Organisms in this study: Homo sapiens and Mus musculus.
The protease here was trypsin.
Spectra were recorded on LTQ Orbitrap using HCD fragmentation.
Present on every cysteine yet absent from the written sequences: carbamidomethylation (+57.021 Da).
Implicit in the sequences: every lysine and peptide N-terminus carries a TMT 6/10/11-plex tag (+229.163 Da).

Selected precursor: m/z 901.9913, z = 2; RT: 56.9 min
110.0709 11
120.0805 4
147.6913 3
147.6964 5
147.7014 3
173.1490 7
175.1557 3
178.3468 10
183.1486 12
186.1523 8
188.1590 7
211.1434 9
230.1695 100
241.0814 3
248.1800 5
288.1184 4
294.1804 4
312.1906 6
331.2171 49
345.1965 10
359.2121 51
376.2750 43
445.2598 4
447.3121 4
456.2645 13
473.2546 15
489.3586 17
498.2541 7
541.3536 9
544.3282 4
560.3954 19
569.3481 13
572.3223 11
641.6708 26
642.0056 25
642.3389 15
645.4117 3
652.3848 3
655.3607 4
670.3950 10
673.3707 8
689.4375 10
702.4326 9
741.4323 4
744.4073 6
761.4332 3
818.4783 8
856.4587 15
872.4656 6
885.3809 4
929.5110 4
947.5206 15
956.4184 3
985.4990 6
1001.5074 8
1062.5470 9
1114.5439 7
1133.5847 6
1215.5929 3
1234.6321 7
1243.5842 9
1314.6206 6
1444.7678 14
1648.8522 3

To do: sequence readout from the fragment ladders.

For the precursor at m/z 901.9913 in charge state 2+, the neutral mass is 1801.968 Da.

Reading the y ions from the C-terminus, with water plus a proton (19.018) as the start:
y1 376.2750: +357.2572 = K(+229.16)
y2 489.3586: +113.0836 = L/I
y3 560.3954: +71.0368 = A
y4 689.4375: +129.0421 = E
y5 818.4783: +129.0408 = E
y6 947.5206: +129.0423 = E
y7 1062.5470: +115.0264 = D
y8 1133.5847: +71.0377 = A
y9 1234.6321: +101.0474 = T
y11 1444.7678: +210.1357 = possibly L/I + P
Beyond the last y ion, up to the whole peptide (MH+): 358.21 = E with the terminal +229.16

b series read N-terminus first; origin at a proton (1.007):
b1 359.2121: +358.2048 = E with the terminal +229.16
b2 456.2645: +97.0524 = P
b3 569.3481: +113.0836 = L/I
b4 670.3950: +101.0469 = T
b5 741.4323: +71.0373 = A
b6 856.4587: +115.0264 = D
b7 985.4990: +129.0403 = E
b8 1114.5439: +129.0449 = E
b9 1243.5842: +129.0403 = E
b10 1314.6206: +71.0364 = A
Last b -> MH+ - H2O (whole peptide): 470.34 = possibly K(+229.16) + L/I

Peptide matched to the spectrum: EPLTADEEEALK, computed mass 1801.972 Da. The ladders do not distinguish L from I.

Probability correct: 0.99
Ion assignments:
183.1486	int. PL-CO
211.1434	int. PL
230.1695	whole tag
288.1184	int. TAD
294.1804	int. PLT-H2O
312.1906	int. PLT
331.2171	a(1)
359.2121	b(1)
376.2750	y(1)
456.2645	b(2)
489.3586	y(2)
498.2541	int. PLTAD
541.3536	a(3)
560.3954	y(3)
569.3481	b(3)
652.3848	b(4)-H2O
670.3950	b(4)
689.4375	y(4)
741.4323	b(5)
818.4783	y(5)
856.4587	b(6)
929.5110	y(6)-H2O
947.5206	y(6)
985.4990	b(7)
1062.5470	y(7)
1114.5439	b(8)
1133.5847	y(8)
1215.5929	a(9)
1234.6321	y(9)
1243.5842	b(9)
1314.6206	b(10)
1444.7678	y(11)